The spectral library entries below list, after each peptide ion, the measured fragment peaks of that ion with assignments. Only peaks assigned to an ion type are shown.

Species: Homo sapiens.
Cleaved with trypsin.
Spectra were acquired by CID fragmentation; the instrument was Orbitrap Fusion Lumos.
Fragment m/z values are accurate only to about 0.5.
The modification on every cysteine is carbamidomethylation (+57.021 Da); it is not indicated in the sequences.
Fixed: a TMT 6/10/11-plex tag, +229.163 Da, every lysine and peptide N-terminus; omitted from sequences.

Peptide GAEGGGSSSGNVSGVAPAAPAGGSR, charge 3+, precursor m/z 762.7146
```
392.44 | 23 = y9^2
428.04 | 11 = y10^2
487.36 | 5 = b3
544.31 | 32 = y6 or b4
595.62 | 53 = b12^2
601.38 | 2 = b5
615.37 | 12 = y7
616.31 | 5 = y7+i
639.02 | 16 = b13^2
667.64 | 13 = b14^2
686.52 | 4 = y8
708.23 | 11 = b15-H2O^2
717.23 | 88 = b15^2
745.29 | 7 = b7
746.42 | 3 = b7+i
752.74 | 59 = b16^2
783.50 | 100 = y9
784.50 | 58 = y9+i
832.47 | 4 = b8
836.84 | 16 = b18^2
854.52 | 38 = y10
855.52 | 27 = y10+i
872.38 | 39 = y21^2 or b19^2
919.43 | 3 = b9
920.65 | 3 = b20^2
953.54 | 4 = y11
954.64 | 2 = y11+i
1010.54 | 4 = y12
1090.63 | 3 = b11
1097.64 | 8 = y13
1189.64 | 7 = b12
1190.64 | 6 = b12+i
1432.84 | 5 = b15
1503.80 | 7 = b16
```
Reliability: 99%

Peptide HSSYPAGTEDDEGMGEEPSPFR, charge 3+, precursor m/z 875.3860
```
419.28 | 9 = y3
541.38 | 3 = b3
580.38 | 4 = b9^2
603.41 | 63 = y5
637.92 | 7 = b10^2
686.33 | 10 = b11-H2O^2 or b4-H2O
695.37 | 17 = b11^2
704.45 | 33 = b4
732.48 | 35 = y6
750.92 | 4 = b12-H2O^2
759.96 | 37 = b12^2
779.47 | 6 = b13-H2O^2
788.44 | 35 = b13^2
843.48 | 3 = y7-H2O
854.00 | 47 = b14^2
861.51 | 8 = y7
900.45 | 3 = y8-H2O
918.53 | 54 = y8
919.48 | 3 = y8+i
929.45 | 4 = b7
937.97 | 5 = b16-H2O^2
946.99 | 54 = b16^2
952.01 | 4 = y18-H2O^2
961.06 | 19 = y18^2
1002.61 | 12 = a8 or b17-H2O^2
1011.52 | 100 = b17^2
1030.59 | 3 = b8
1049.54 | 10 = y9
1060.01 | 4 = b18^2
1094.43 | 9 = b19-H2O^2
1103.60 | 17 = b19^2
1106.58 | 28 = y10
1107.61 | 2 = y10+i
1159.64 | 4 = b9
1217.62 | 2 = y11-H2O
1225.60 | 8 = b21^2
1235.60 | 6 = y11
1274.64 | 3 = b10
1350.59 | 6 = y12
1389.63 | 3 = b11
1465.71 | 8 = y13
1518.79 | 2 = b12
1594.80 | 3 = y14
```
Reliability: 99%

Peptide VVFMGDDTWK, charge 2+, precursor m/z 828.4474
```
301.30 | 16 = a1
329.31 | 34 = b1
376.29 | 23 = y1
400.35 | 5 = a2
428.36 | 42 = b2
547.45 | 7 = a3
562.43 | 16 = y2
575.48 | 42 = b3
663.51 | 100 = y3
678.51 | 5 = a4
706.51 | 33 = b4
760.49 | 5 = y4-H2O
763.49 | 13 = b5
778.52 | 63 = y4
819.52 | 16 = p-H2O^2
878.58 | 59 = b6
893.58 | 11 = y5
950.58 | 52 = y6
993.58 | 85 = b7
1081.61 | 44 = y7
1094.63 | 16 = b8
1210.68 | 3 = y8-H2O
1228.71 | 73 = y8
1252.76 | 5 = a9
1262.67 | 4 = b9-H2O
1280.75 | 12 = b9
1327.70 | 69 = y9
1328.50 | 9 = y9+i
```
Reliability: 99%

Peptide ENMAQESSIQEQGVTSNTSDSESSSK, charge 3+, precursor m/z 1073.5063
```
376.31 | 12 = y1
463.35 | 15 = y2
550.34 | 13 = y3
637.43 | 36 = y4
638.33 | 13 = y4+i
675.36 | 19 = b4
766.36 | 15 = y5
803.46 | 20 = b5
807.90 | 17 = y14^2
831.69 | 100 = b13^2
853.50 | 19 = y6
872.09 | 14 = y15^2 or b14-H2O^2
881.27 | 54 = b14^2
931.58 | 28 = b15^2
932.45 | 28 = b6
933.63 | 11 = b6+i
936.77 | 34 = y16^2
1000.69 | 60 = y17^2
1019.49 | 22 = b7
1055.54 | 23 = y8
1106.55 | 22 = b8
1107.49 | 12 = b8+i
1156.75 | 22 = y9
1183.70 | 11 = b20^2
1219.64 | 87 = b9
1220.72 | 41 = b9+i
1270.67 | 28 = y10
1271.64 | 17 = y10+i
1291.95 | 15 = b22^2
1308.58 | 15 = y23^2
1335.44 | 15 = b23^2
1347.68 | 35 = b10
1348.71 | 32 = b10+i
1357.68 | 30 = y11
1358.71 | 20 = y11+i
1440.77 | 16 = y12-H2O
1441.75 | 16 = y12-H2O+i
1458.84 | 63 = y12
1459.80 | 33 = y12+i
1476.77 | 30 = b11
1477.68 | 16 = b11+i
1604.88 | 29 = b12
1605.77 | 29 = b12+i
1614.94 | 14 = y14
1760.99 | 30 = b14
1761.88 | 21 = b14+i
```
Reliability: 99%

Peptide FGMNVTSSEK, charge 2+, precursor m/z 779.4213
```
349.33 | 8 = a1
376.30 | 44 = y1
377.28 | 24 = b1
434.26 | 20 = b2
505.38 | 14 = y2
537.36 | 13 = a3
565.34 | 23 = b3
582.36 | 6 = y9-H2O^2
592.40 | 22 = y3
593.37 | 5 = y3+i
651.49 | 5 = a4
679.44 | 100 = y4 or b4
750.49 | 27 = a5
761.52 | 30 = b5-NH3
762.58 | 18 = b5-NH3+i
770.73 | 73 = p-H2O^2
879.58 | 46 = y6
948.64 | 5 = b7-H2O
966.55 | 15 = b7
976.53 | 6 = y7-NH3
993.66 | 42 = y7
1035.58 | 5 = b8-H2O
1053.65 | 10 = b8
1124.59 | 14 = y8
1154.60 | 4 = a9
1164.72 | 10 = y9-NH3 or b9-H2O
1181.73 | 56 = y9
```
Reliability: 99%